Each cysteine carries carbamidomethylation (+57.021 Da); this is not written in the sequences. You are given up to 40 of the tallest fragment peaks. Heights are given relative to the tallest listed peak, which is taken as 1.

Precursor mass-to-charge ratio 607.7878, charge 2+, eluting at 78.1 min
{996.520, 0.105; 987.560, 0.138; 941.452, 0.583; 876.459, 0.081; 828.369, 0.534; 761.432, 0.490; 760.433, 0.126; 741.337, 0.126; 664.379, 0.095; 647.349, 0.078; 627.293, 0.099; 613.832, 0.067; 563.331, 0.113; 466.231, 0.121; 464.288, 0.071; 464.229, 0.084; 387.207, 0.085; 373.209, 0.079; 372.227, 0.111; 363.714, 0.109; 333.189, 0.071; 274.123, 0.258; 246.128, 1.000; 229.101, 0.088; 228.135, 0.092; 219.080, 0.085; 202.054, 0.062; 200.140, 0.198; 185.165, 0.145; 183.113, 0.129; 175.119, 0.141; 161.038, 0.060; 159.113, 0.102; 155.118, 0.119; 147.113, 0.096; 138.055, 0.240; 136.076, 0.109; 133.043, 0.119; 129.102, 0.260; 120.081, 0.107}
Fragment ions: 175.119 (y1), 333.189 (y3), 464.229 (y4), 627.293 (y5), 741.337 (y6), 828.369 (y7), 941.452 (y8), 274.123 (b2), 387.207 (b3), 133.043 (a1), 246.128 (a2), 136.076 (Y immonium)
Sequences that fit:
- CLLSNYMTGR, probability 0.99
Modified residues: only the fixed ones
Monoisotopic mass: 1213.5584 Da
Matched intensity: 47%
Protein match: Peptidase, U32 family (yegQ, D5RCV1)
Residues: 179-188
Organism: Fusobacterium nucleatum
Precursor neutral mass: 1213.561 Da
Stretches of unproven order: C1-L2, T8-G9

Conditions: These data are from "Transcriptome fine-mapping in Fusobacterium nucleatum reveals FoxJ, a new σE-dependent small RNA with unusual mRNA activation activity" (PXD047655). The origin of the sample is Fusobacterium nucleatum subsp. nucleatum ATCC 23726. Sample details: strain: ATCC 23726; material: cells; genome: NZ_CP028109.1. Digested with trypsin. Instrument used: Orbitrap Fusion. Fragmentation used: HCD.